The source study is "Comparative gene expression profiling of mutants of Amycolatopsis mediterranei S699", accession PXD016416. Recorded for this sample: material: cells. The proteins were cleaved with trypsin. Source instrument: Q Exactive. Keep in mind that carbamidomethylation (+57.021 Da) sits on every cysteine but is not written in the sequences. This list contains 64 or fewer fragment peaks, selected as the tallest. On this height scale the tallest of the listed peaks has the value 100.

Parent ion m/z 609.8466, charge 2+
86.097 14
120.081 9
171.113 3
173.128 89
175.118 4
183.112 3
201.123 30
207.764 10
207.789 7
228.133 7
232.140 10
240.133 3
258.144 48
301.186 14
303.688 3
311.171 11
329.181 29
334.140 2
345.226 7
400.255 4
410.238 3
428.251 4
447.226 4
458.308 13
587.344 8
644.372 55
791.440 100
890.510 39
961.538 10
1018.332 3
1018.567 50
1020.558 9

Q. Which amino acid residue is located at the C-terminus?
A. R = arginine.

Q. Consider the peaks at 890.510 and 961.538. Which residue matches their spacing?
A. Delta = 71.028; match: alanine (A) (residue mass 71.037).

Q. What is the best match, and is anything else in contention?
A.
  SLGAVFGELIGR - 0.99

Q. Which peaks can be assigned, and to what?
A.
mz,ion
86.097,imm. L/I
120.081,imm. F
171.113,int LG
173.128,a2
175.118,y1
183.112,b2-H2O
201.123,b2
228.133,int GAV
232.140,y2
240.133,b3-H2O
258.144,b3
301.186,a4
311.171,b4-H2O
329.181,b4
334.140,int FGE
345.226,y3
400.255,a5
410.238,b5-H2O
428.251,b5
447.226,int FGEL
458.308,y4
644.372,y6
791.440,y7
890.510,y8
961.538,y9
1018.567,y10

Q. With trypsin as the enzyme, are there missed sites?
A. No.

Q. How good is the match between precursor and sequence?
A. Theoretical m/z = 609.8457, thus error = +1.5 ppm.